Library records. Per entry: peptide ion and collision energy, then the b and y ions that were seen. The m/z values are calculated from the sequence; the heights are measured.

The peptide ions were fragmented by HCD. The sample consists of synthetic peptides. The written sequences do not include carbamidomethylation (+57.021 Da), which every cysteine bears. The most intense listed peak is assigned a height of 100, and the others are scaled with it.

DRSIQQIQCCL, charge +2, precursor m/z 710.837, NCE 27
[132.102, 4] y1
[272.135, 5] b2
[292.133, 63] y2
[359.167, 3] b3
[364.688, 7] b6^2
[421.230, 12] b7^2
[452.163, 68] y3
[472.251, 21] b4
[485.259, 13] b8^2
[565.275, 19] b9^2
[580.222, 27] y4
[600.310, 43] b5
[645.290, 4] b10^2
[693.306, 13] y5
[728.369, 48] b6
[821.364, 5] y6
[841.453, 100] b7
[949.423, 4] y7
[969.511, 89] b8
[1129.542, 31] b9
[1289.573, 3] b10

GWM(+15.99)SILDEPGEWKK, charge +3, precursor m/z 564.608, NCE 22
[244.108, 33] b2
[372.706, 9] y6^2
[391.143, 8] b3
[437.227, 2] y7^2
[478.175, 1] b4
[494.740, 3] y8^2
[551.282, 14] y9^2
[591.260, 1] b5
[607.824, 6] y10^2
[651.340, 46] y11^2
[724.858, 100] y12^2
[744.404, 8] y6
[873.446, 2] y7
[988.473, 3] y8
[1101.557, 2] y9

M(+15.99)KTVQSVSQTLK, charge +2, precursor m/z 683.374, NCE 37
[147.113, 50] y1
[260.197, 32] y2
[276.138, 100] b2
[361.245, 36] y3
[377.185, 36] b3
[476.254, 10] b4
[489.303, 18] y4
[576.335, 71] y5
[609.856, 7] y11^2
[675.404, 13] y6
[762.436, 56] y7
[790.413, 9] b7
[890.494, 52] y8
[989.563, 60] y9
[1090.610, 84] y10
[1218.705, 6] y11